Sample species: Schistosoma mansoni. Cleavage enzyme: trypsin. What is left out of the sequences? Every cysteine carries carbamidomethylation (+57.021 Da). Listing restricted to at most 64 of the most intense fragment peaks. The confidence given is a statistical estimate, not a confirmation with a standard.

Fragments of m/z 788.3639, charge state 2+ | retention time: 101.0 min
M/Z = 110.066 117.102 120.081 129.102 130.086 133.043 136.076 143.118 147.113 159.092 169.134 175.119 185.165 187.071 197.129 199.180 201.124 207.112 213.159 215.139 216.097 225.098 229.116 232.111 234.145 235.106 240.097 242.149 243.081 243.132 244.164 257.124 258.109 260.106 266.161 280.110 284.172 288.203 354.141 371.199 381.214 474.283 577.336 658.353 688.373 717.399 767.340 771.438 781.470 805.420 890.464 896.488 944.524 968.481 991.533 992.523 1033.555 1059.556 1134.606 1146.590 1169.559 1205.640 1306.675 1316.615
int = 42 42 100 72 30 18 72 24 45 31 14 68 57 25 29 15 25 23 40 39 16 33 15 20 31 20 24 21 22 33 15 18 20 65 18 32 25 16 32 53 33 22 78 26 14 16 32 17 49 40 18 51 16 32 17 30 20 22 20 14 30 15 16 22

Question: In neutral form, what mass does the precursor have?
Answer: Applying (m/z − 1.00728) × 2 yields 1574.713 Da.

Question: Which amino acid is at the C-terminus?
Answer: Lysine, written K.

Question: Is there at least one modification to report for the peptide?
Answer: None to report.

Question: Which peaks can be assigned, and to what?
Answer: y1 +K (147.113), y2 +H (284.172), y3 +S (371.199), y6 +SSI (658.353), y7 +F (805.420), y8 +Y (968.481), y10 +SN (1169.559), y11 +F (1316.615), b2 +VC (260.106), y1-H2O (129.102), y1-NH3 (130.086), y2-H2O (266.161), a2 (232.111), imm(F) (120.081), imm(C(cam)) (133.043), imm(Y) (136.076)

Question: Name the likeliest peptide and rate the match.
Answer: VCFSNYFSSISHK (prob. 99%)
Likely interfering peptide: SFHSDAVGWATATHDSGVHLLR [z=3] - y1 (175.119), b2 (235.106), y2 (288.203), y7 (781.470), y9 (1033.555), y10 (1134.606), y11 (1205.640)